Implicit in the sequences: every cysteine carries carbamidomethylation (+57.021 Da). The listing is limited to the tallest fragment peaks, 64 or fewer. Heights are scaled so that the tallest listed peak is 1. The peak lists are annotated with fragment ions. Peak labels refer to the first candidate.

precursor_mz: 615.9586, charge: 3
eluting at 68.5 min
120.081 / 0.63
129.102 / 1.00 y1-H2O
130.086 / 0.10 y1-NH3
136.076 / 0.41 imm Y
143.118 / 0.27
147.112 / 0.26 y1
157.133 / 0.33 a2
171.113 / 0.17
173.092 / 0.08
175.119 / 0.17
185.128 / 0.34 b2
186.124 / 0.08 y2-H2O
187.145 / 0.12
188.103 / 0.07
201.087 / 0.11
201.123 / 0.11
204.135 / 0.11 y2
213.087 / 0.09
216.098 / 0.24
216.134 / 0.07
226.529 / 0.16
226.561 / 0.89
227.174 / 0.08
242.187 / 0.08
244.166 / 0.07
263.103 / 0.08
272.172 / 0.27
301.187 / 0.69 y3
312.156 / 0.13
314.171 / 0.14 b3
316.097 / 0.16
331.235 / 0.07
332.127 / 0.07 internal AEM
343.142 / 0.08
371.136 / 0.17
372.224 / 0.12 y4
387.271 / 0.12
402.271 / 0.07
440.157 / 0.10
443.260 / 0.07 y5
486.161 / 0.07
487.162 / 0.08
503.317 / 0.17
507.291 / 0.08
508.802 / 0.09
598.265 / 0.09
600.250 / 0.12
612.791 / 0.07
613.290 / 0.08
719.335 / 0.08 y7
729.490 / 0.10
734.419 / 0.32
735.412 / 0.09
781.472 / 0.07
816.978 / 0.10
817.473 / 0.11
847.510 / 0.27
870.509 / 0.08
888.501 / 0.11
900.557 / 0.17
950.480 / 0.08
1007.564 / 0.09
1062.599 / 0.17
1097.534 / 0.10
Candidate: IAEMIKMYM(+15.99)EM(+15.99)AAPGK (confidence 0.50); else IAEMIKM(+15.99)YMEM(+15.99)AAPGK (confidence 0.30); else IAEM(+15.99)IKMYMEM(+15.99)AAPGK (confidence 0.10)
Protein match: ABC-type dipeptide transport system, periplasmic component (Ferpe_0761, H9UBI5) | Residues: 456-471

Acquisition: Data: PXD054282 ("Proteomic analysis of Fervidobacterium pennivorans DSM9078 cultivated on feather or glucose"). Organism(s): Fervidobacterium pennivorans DSM 9078. enzyme=trypsin. The experiment used Orbitrap Exploris 480 as its mass spectrometer.